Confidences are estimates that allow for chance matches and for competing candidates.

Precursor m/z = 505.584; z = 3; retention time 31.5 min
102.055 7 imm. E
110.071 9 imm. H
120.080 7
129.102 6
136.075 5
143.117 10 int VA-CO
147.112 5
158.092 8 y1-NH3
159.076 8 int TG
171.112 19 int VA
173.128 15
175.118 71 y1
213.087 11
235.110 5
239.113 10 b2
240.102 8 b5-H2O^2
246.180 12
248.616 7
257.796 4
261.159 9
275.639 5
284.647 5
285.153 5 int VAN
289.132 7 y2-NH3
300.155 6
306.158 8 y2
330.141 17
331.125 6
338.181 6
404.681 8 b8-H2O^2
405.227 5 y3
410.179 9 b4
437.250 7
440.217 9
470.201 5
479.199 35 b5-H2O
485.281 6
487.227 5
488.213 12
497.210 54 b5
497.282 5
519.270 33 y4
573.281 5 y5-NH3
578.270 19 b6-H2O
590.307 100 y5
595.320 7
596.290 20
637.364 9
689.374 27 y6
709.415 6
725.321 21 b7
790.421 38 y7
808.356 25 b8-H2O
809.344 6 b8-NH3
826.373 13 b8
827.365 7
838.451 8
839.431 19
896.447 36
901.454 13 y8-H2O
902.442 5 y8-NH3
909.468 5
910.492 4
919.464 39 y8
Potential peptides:
1. HTGNSVETVANVMR	99%
Modifications: none | Molecular formula: C61H103N21O22S | Calculated monoisotopic mass: 1513.7307 Da | Explained intensity: 68% | Backbone bonds with an ion: 11 of 13 | Precursor neutral mass: 1513.730 Da

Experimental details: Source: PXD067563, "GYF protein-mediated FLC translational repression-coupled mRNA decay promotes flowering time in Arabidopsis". The sample was prepared from Arabidopsis thaliana. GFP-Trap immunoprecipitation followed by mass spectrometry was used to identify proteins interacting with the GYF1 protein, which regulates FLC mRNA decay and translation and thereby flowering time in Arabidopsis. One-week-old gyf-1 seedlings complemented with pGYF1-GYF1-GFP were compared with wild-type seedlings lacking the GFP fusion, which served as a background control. Conditions of this sample: material: seedlings; time: 1 week old; genotype: wild type; treatment: GFP-Trap pull-down; extract: GFP-Trap immunoprecipitate, on-bead digest. Enzyme: trypsin. The instrument was Orbitrap Eclipse, and the fragmentation method was HCD.